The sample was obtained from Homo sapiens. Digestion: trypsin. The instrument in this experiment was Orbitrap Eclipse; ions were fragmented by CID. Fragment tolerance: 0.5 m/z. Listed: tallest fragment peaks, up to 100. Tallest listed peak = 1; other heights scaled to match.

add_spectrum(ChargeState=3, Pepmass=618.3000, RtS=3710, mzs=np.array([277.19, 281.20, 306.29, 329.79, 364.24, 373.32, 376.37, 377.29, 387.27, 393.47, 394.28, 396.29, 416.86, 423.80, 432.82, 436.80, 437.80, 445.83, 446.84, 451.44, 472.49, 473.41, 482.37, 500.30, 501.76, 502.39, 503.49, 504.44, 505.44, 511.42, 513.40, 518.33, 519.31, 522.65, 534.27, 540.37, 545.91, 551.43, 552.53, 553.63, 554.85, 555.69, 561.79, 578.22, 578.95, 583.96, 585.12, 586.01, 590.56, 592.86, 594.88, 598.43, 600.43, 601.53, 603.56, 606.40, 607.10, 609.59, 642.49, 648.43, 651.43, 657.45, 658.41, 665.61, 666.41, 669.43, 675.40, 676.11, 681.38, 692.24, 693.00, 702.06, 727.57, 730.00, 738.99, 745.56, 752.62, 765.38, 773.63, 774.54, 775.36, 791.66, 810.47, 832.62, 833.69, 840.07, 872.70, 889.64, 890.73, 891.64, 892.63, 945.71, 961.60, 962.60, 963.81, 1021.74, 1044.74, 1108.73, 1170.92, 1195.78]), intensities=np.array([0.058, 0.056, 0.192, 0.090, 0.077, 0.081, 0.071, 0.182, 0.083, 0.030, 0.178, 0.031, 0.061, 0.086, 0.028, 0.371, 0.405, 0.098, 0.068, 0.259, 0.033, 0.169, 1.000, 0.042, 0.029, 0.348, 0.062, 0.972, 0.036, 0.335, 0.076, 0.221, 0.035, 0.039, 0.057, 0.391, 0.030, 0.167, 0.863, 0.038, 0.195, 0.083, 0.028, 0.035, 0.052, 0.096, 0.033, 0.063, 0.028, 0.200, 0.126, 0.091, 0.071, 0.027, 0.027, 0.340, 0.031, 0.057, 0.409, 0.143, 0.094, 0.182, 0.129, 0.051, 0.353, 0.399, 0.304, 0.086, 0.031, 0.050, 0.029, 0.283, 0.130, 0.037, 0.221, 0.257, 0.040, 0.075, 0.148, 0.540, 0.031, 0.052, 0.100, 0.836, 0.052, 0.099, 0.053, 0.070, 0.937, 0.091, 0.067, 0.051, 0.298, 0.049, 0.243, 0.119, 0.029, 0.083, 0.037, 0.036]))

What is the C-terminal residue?
It is arginine (R).

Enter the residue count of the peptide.
Residue count: 13.

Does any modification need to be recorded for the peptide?
Yes, the peptide is modified: a TMTpro tag on the N-terminus.

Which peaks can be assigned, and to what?
306.29 = y2 | 377.29 = y3 | 540.37 = y4 | 669.43 = y5 | 832.62 = y6 | 416.86 = y6(2+) | 961.60 = y7 | 1108.73 = y8 | 554.85 = y8(2+) | 598.43 = y9(2+) | 675.40 = y11(2+) | 376.37 = b1 | 504.44 = b2 | 745.56 = b5 | 1021.74 = b7 | 511.42 = b7(2+) | 592.86 = b8(2+) | 657.45 = b9(2+) | 738.99 = b10(2+) | 774.54 = b11(2+) | 840.07 = b12(2+) | 651.43 = y5-H2O | 727.57 = b5-H2O | 437.80 = b6-H2O(2+) | 502.39 = b7-H2O(2+) | 583.96 = b8-H2O(2+) | 648.43 = b9-H2O(2+) | 505.44 = b2+i | 833.69 = y6+i | 962.60 = y7+i

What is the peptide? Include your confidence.
1. (tmtpro)-AQPGSFEYEYAMR (prob. 99%)

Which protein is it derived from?
Non-POU domain-containing octamer-binding protein (NONO, Q15233), residues 258 to 270.

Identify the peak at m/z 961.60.
The peak at m/z 961.60 belongs to y7, i.e. the last 7 residues (EYEYAMR), charge 1+.

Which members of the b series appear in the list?
b1, b2, b5, b7, b8, b9, b10, b11 and b12.

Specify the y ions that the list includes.
y2, y3, y4, y5, y6, y7, y8, y9 and y11.